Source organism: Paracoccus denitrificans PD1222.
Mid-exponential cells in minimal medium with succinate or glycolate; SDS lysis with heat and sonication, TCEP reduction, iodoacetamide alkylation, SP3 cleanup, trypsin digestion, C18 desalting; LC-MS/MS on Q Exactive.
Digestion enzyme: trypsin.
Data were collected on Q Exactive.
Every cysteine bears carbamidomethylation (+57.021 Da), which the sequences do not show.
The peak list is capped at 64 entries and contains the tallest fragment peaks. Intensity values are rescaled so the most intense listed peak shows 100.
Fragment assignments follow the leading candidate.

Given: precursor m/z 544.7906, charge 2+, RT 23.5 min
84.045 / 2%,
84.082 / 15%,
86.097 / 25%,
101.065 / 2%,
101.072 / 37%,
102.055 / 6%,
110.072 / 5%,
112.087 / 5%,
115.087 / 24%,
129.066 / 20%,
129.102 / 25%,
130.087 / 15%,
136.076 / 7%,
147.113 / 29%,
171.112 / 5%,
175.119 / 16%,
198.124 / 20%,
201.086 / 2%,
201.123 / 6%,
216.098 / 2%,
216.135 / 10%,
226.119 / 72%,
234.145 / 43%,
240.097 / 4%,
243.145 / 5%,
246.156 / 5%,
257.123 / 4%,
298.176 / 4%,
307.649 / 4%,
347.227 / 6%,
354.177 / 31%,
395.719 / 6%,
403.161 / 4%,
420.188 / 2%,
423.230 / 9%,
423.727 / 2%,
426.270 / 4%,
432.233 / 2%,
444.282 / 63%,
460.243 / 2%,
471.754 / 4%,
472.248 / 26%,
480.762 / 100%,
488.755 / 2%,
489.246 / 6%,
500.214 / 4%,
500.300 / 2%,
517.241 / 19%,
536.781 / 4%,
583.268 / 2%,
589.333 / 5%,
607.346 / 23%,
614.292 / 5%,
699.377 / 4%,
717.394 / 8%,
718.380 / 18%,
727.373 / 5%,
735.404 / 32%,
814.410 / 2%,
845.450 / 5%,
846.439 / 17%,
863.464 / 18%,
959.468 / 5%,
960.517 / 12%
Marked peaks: y1+ 147.113, y2+ 234.145, y3+ 347.227, y4+ 444.282, y5+ 607.346, y6+ 735.404, y7+ 863.464, y7++ 432.233, y8+ 960.517, y8++ 480.762, b2+ 129.066, b3+ 226.119, b4+ 354.177, y1-H2O+ 129.102, y1-NH3+ 130.087, y2-H2O+ 216.135, y4-H2O+ 426.270, y5-H2O+ 589.333, y6-H2O+ 717.394, y6-NH3+ 718.380, y7-H2O+ 845.450, y7-NH3+ 846.439, y7-H2O++ 423.230, y7-NH3++ 423.727, y8-H2O++ 471.754, y8-NH3++ 472.248, a2+ 101.072, a3+ 198.124, internal LS 201.123, internal QQ 257.123, internal PLS 298.176, internal QQY 420.188, internal PQQY 517.241, internal PQQYP 614.292, internal PQQYPL 727.373, imm Q-NH3 84.045, imm K-NH3 84.082, imm L/I 86.097, imm Y 136.076
Candidate sequences:
1) GAPQQYPLSK (99%)
Formula: C49H77N13O15; Monoisotopic mass: 1087.5662 Da; Precursor error: +0.4 ppm; Intensity explained: 85%; Bond coverage: 8 of 9; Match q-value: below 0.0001; Protein: Outer membrane lipoprotein carrier protein LolA (Pden_2669, A1B5G2); Taxon: Paracoccus denitrificans; Precursor neutral mass: 1087.567 Da; Residues the ladder does not order: G1-A2